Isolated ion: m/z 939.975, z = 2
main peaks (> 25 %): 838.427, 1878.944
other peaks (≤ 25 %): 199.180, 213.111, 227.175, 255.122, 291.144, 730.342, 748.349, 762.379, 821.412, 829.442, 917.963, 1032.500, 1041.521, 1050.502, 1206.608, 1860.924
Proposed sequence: LLETTDRPDGHQNNLR
Estimated probability: 0.90
Other contenders: none
Theoretical neutral mass: 1877.9344 Da; Share of listed intensity explained: 88%; Bond coverage: 4 of 15; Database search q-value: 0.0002; Species: Homo sapiens; Observed mass: 1877.935 Da; Order not fixed by the main ion series: E3-D6, P8-D9, G10-R16
Matched peaks: 838.427 [y7] | 1050.502 [y9 +PD] | 1206.608 [y10 +R] | 227.175 [b2 +LL] | 829.442 [b7] | 1041.521 [b9 +PD] | 1032.500 [y9-H2O] | 730.342 [b13-H2O++] | 199.180 [a2] | 1878.944 [prec]

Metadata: Sample origin: Homo sapiens. Sample conditions: strain: SupT1; material: Flag immunoprecipitate from cell lysate. Proteolytic enzyme: trypsin. Mass spectrometer: Q Exactive. Charge deconvolution was applied to those fragments whose charge was readable.